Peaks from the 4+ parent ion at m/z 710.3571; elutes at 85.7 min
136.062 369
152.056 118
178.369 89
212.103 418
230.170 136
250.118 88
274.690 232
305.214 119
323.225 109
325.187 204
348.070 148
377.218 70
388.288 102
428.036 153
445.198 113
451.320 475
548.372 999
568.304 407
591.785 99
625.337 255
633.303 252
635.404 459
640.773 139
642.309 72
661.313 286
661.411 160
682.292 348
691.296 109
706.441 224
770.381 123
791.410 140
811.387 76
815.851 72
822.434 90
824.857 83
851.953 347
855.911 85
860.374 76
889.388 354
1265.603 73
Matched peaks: [(548.372, "y2"), (451.320, "y1"), (635.404, "y3"), (212.103, "internal PN"), (889.388, "b5-H3PO4"), (682.292, "b9-H2O^2"), (625.337, "b3-H3PO4"), (274.690, "y2^2"), (706.441, "y4"), (325.187, "internal PNL"), (640.773, "b8^2"), (305.214, "whole tag"), (445.198, "b5-H3PO4^2"), (691.296, "b9^2"), (591.785, "b8-H3PO4^2"), (855.911, "b14-H3PO4^2"), (824.857, "b12-H2O^2"), (860.374, "b13-H2O^2"), (642.309, "b9-H3PO4^2")]
Proposed peptide: [TMTpro]-NHS[Phospho]PS[Phospho]PPVTPTSAAPNLASPK[TMTpro] - probable
Modified residues: a TMTpro tag on the N-terminus, phosphorylation on S3, phosphorylation on S5 and a TMTpro tag on K21; Molecular formula: C106[13C]14H196N28[15N]4O42P2; Monoisotopic mass: 2837.4011 Da; Precursor error: -0.6 ppm; Backbone bonds with an ion: 6 of 20; Protein's organism: Mus musculus; Measured neutral mass: 2837.399 Da; Residues the ladder does not order: N1-V8, P10-L17

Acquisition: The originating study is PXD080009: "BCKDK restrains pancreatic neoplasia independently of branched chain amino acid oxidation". Sample origin: Mus musculus. Mouse pancreas tissue from a KRAS G12D PanIN model was analysed to study the role of BCKDK and BCKDH complex loss in pancreatic neoplasia. Phosphopeptides were enriched and quantified with TMT 16-plex labelling. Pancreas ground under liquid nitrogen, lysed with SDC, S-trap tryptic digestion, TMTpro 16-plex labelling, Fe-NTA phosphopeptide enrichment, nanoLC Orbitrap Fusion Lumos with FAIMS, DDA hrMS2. Sample details: material: pancreas tissue; extract: phosphopeptide enrichment (Fe-NTA). For digestion, trypsin was used. Recorded with HCD fragmentation (instrument: Orbitrap Fusion Lumos).